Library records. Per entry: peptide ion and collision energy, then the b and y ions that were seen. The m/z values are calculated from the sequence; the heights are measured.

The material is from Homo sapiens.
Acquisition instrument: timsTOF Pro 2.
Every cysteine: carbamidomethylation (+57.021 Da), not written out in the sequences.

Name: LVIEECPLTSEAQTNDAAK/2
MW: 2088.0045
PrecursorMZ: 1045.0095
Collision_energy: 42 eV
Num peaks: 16
213.160 50 b2
326.244 100 b3
455.286 62 b4
584.329 74 b5
619.305 56 y6
744.360 76 b6
747.363 54 y7
818.400 56 y8
841.412 54 b7
947.443 60 y9
954.496 66 b8
1034.475 35 y10
1055.544 54 b9
1135.523 71 y11
1248.607 35 y12
1345.659 41 y13

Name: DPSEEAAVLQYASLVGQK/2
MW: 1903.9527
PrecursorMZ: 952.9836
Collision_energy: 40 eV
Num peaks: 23
332.193 88 y3
429.162 41 b4
431.261 12 y4
544.345 14 y5
558.204 56 b5
629.241 94 b6
631.377 46 y6
700.278 100 b7
702.414 85 y7
799.347 74 b8
865.478 43 y8
912.431 66 b9
993.536 77 y9
1040.490 31 b10
1106.620 14 y10
1203.553 44 b11
1205.689 61 y11
1274.590 29 b12
1276.726 25 y12
1347.763 27 y13
1476.806 54 y14
1573.774 31 b15
1605.848 77 y15

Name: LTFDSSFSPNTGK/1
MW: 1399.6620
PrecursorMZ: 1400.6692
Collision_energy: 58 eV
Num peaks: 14
419.225 52 y4
477.234 54 b4
516.278 100 y5
564.266 62 b5
603.310 55 y6
651.298 62 b6
750.378 42 y7
798.367 73 b7
837.410 59 y8
885.399 41 b8
924.442 56 y9
1039.469 51 y10
1096.495 52 b10
1197.542 23 b11

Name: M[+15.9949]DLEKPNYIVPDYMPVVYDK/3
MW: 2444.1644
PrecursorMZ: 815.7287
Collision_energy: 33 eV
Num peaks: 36
263.070 15 b2
376.154 17 b3
422.697 27 b7++
425.203 13 y3
426.220 14 y7++
504.229 26 b8++
505.196 17 b4
524.271 3 y4
560.771 48 b9++
610.305 100 b10++
613.792 86 y10++
623.340 14 y5
633.291 11 b5
658.831 11 b11++
663.326 26 y11++
719.868 12 y12++
720.393 21 y6
797.877 15 b13++
844.387 9 b7
851.433 51 y7
863.397 16 b14++
911.923 15 b15++
970.995 11 y16++
1007.450 26 b8
1010.992 14 b17++
1014.496 16 y8
1035.516 11 y17++
1092.058 14 y18++
1092.523 18 b18++
1120.534 15 b9
1129.523 15 y9
1149.572 12 y19++
1219.603 17 b10
1226.576 41 y10
1325.645 6 y11
1431.682 3 b12

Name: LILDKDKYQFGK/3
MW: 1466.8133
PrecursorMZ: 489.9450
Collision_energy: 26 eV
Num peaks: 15
240.134 16 y4++
351.203 13 y3
479.261 16 y4
507.274 36 y8++
564.788 36 y9++
621.330 100 y10++
632.850 22 b10++
642.325 14 y5
677.872 71 y11++
698.408 7 b6
770.420 4 y6
826.503 11 b7
885.446 53 y7
1013.541 7 y8
1128.568 15 y9

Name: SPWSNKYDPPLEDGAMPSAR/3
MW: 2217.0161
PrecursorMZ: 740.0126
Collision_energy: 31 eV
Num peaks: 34
316.663 46 y6++
333.188 32 y3
371.171 41 b3
430.241 63 y4
458.203 12 b4
489.719 17 b8++
538.246 87 b9++
561.281 29 y5
572.277 52 y11++
586.772 48 b10++
620.803 73 y12++
632.318 8 y6
643.314 30 b11++
678.317 30 y13++
689.340 76 y7
700.341 17 b6
707.836 59 b12++
765.349 52 b13++
793.860 46 b14++
804.367 86 y8
823.896 63 y15++
829.378 43 b15++
863.405 27 b7
894.898 37 b16++
924.433 69 y17++
933.409 50 y9
978.432 100 b8
1017.473 38 y18++
1046.494 25 y10
1075.484 24 b9
1143.546 29 y11
1240.599 7 y12
1285.621 25 b11
1518.689 38 y14